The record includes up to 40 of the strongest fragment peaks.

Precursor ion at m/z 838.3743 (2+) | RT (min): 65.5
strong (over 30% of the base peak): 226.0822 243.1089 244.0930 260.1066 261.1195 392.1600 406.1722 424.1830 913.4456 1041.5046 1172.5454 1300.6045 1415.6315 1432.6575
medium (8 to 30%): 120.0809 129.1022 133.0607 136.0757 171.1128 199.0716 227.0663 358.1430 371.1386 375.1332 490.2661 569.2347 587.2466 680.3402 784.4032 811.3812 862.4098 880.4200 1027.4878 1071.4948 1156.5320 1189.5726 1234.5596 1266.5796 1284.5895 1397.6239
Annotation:
y1: 133.0607
y2: 261.1195
y3: 392.1600
y8: 1071.4948
y9: 1234.5596
y11: 1432.6575
b2: 244.0930
b7: 880.4200
b8: 1027.4878
b9: 1156.5320
b10: 1284.5895
b11: 1415.6315
y2-H2O: 243.1089
y3-NH3: 375.1332
b2-H2O: 226.0822
b2-NH3: 227.0663
b4-H2O: 424.1830
b5-H2O: 587.2466
b7-H2O: 862.4098
b10-H2O: 1266.5796
b11-H2O: 1397.6239
int QM: 260.1066
int PTYK: 490.2661
int PTYKFF: 784.4032
F immonium: 120.0809
Y immonium: 136.0757
Potential peptides:
  ENPTYKFFEQMQN - 99%
Chemical formula: C75H106N18O24S
Calculated monoisotopic mass: 1674.7348 Da
Matched intensity: 68%
Bond coverage: 9 of 12
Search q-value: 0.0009
From protein: Amyloid-beta precursor protein (APP, P05067)
Order not fixed by the main ion series: E1-N2, P3-T4, K6-F7

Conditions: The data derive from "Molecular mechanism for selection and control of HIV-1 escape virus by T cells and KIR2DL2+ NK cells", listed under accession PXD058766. Species in the dataset: Homo sapiens and Human immunodeficiency virus 1. Recorded for this sample: strain: CD4.221-C*12:02; material: B lymphoblastoid cells; treatment: HIV-1 NL4-3 PolV472A infection; genotype: virus Pol V472A mutant; time: 3 days post infection; extract: HLA class I peptides (W6/32 immunoprecipitation); fraction: even fraction pool. The peptides under study were measured in the absence of a protease digestion step. Acquired on Q Exactive HF.